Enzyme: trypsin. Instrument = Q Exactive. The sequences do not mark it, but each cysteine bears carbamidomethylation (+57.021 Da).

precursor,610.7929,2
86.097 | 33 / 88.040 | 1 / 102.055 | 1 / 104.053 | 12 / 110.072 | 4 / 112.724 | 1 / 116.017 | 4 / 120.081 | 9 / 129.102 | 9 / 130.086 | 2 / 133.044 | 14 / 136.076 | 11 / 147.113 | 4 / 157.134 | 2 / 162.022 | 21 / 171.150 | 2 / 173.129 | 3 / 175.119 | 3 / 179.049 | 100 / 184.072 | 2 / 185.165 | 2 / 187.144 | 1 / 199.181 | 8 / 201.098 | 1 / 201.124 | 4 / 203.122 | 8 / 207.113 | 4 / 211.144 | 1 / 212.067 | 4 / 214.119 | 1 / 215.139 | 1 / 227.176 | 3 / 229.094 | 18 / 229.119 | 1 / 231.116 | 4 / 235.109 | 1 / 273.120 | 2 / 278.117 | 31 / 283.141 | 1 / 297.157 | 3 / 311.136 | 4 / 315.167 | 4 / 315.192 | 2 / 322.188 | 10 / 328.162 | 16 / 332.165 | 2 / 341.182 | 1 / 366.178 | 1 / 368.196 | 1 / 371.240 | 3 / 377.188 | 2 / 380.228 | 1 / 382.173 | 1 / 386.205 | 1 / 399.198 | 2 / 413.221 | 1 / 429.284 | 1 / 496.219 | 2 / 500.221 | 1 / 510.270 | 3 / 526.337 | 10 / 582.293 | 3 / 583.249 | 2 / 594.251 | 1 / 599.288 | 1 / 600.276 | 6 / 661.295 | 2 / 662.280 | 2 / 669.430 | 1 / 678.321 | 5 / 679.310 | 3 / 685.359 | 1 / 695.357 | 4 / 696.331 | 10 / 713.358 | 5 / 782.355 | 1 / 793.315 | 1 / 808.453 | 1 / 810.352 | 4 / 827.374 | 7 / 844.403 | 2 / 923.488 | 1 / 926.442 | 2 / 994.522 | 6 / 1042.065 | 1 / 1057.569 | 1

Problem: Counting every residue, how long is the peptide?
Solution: Residue count: 11.

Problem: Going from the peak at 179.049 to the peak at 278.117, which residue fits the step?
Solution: Spacing 99.068 -> valine (V), residue mass 99.068.

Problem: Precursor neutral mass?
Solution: 1219.571 Da, found by subtracting 1.00728 from the m/z and multiplying the difference by 2.

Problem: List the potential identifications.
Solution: NNVANSLMVVC
Chance of being right: 99%
Close rivals: n/a

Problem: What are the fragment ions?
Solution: immonium L/I 86.10; immonium M 104.05; immonium C(cam) 133.04; SL-CO internal 173.13; y1 179.05; a2 201.10; SL internal 201.12; MV-CO internal 203.12; b2-NH3 212.07; NV internal 214.12; b2 229.09; MV internal 231.12; ANS internal 273.12; y2 278.12; NSL-H2O internal 297.16; b3-NH3 311.14; NSL internal 315.17; b3 328.16; SLM internal 332.17; y3 377.19; b4-NH3 382.17; ANSL internal 386.21; b4 399.20; b5-NH3 496.22; b6-NH3 583.25; b6 600.28; a7 685.36; b7-NH3 696.33; b7 713.36; b8-NH3 827.37; b8 844.40; b9-NH3 926.44